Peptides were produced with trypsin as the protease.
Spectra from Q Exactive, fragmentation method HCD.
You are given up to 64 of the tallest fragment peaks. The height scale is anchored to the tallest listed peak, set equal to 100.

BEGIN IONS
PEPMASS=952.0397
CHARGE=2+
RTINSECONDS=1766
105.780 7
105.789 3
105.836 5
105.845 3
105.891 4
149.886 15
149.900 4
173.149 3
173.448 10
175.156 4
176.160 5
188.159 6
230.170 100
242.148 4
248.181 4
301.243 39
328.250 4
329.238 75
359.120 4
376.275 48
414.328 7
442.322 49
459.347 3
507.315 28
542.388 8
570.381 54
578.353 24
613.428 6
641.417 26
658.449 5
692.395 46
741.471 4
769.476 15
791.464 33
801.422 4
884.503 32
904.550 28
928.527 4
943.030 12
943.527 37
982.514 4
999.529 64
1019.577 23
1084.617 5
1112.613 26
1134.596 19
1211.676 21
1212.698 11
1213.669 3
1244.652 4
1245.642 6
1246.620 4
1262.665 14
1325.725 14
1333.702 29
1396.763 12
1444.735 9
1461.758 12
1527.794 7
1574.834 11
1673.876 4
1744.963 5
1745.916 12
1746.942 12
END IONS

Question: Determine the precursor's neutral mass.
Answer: That works out to 1902.065 Da: (m/z − 1.00728) × 2.

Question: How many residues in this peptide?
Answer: 13 residues long.

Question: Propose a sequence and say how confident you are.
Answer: (tmt)-VLQAQDDIVNAMK(tmt)
Chance of being right: 99%

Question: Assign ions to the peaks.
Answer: 230.170 = cleaved tag | 242.148 = internal-LQ | 301.243 = a1 | 329.238 = b1 | 359.120 = internal-QDD | 376.275 = y1 | 414.328 = a2 | 442.322 = b2 | 507.315 = y2 | 542.388 = a3 | 570.381 = b3 | 578.353 = y3 | 641.417 = b4 | 692.395 = y4 | 769.476 = b5 | 791.464 = y5 | 884.503 = b6 | 904.550 = y6 | 943.030 = p-18^2 | 943.527 = p-17^2 | 999.529 = b7 | 1019.577 = y7 | 1084.617 = a8 | 1112.613 = b8 | 1134.596 = y8 | 1211.676 = b9 | 1244.652 = y9-18 | 1245.642 = y9-17 | 1262.665 = y9 | 1325.725 = b10 | 1333.702 = y10 | 1396.763 = b11 | 1444.735 = y11-17 | 1461.758 = y11 | 1527.794 = b12 | 1574.834 = y12

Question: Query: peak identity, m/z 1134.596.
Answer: The m/z 1134.596 peak is y8, meaning the last 8 residues (DDIVNAMK), charge 1+.

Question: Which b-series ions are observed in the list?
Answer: b1, b2, b3, b4, b5, b6, b7, b8, b9, b10, b11 and b12.

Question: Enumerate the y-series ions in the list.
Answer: y1, y2, y3, y4, y5, y6, y7, y8, y9, y10, y11 and y12.